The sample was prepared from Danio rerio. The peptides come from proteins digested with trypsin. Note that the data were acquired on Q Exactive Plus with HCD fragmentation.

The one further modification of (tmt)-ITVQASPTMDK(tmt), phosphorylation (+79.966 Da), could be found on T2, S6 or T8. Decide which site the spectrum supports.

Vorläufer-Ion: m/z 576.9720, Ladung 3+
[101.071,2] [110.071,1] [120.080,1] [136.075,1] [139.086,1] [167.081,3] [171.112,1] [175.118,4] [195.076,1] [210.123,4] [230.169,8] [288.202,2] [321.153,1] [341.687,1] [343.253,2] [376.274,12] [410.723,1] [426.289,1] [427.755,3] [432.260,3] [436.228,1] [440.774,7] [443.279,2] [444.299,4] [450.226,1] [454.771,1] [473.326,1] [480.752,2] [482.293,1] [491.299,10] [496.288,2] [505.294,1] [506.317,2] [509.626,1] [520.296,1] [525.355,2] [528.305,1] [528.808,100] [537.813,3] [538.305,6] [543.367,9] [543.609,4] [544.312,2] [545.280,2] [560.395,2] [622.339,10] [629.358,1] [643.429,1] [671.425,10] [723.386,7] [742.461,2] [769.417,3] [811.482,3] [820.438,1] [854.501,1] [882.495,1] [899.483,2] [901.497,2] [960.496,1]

The modification lies on S6, hence (tmt)-ITVQAS(ph)PTMDK(tmt). What is seen for y5 2+ at 410.723, y4 at 723.386 and y5 at 820.438 fits S6 and does not fit T8. Agreement with b2 at 444.299, b3 at 543.367 and b4 at 671.425 is found for S6 but not for T2.

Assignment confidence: almost certain
Labelled peaks:
ion	m/z
immonium Q	101.071
whole tag	230.169
b1	343.253
y1	376.274
y5 2+	410.723
b2-H2O	426.289
b2	444.299
y7-H3PO4 2+	480.752
y2	491.299
b3-H2O	525.355
b3	543.367
parent-H3PO4 3+	544.312
y3	622.339
a4	643.429
b4	671.425
y4	723.386
b5	742.461
b6-H3PO4	811.482
y5	820.438
y7-H3PO4	960.496